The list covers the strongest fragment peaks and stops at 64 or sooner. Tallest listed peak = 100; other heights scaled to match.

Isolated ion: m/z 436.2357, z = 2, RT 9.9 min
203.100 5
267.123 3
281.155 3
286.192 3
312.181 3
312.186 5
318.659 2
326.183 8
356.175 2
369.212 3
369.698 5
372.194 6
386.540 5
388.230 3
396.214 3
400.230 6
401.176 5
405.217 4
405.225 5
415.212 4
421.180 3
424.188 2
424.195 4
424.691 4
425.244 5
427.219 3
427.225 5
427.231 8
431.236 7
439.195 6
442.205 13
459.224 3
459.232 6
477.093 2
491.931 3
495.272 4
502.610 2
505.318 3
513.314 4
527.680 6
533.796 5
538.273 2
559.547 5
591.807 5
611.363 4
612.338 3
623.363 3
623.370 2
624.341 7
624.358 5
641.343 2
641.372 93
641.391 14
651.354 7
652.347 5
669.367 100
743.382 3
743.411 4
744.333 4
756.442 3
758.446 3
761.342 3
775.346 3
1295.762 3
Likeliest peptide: QSRSPLPS, probability 35%; or QSRSLPPS, probability 30%; or SRQSLPPS, probability 5%
Neutral mass: 870.457 Da
Assigned peaks (best match): 203.10 (y2), 326.18 (b6-H2O++), 372.19 (b3), 427.23 (precursor-H2O++), 431.24 (a4), 442.21 (b4-NH3), 459.23 (b4), 538.27 (b5-H2O), 641.37 (a6), 651.35 (b6-H2O), 652.35 (b6-NH3), 669.37 (b6), 743.41 (y7)

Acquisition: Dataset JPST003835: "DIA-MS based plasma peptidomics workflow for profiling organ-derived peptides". The sample originates from Mus musculus. Experimental condition: material: cerebellum; extract: endogenous peptide extract. The samples were not digested with a protease. Recorded on timsTOF HT.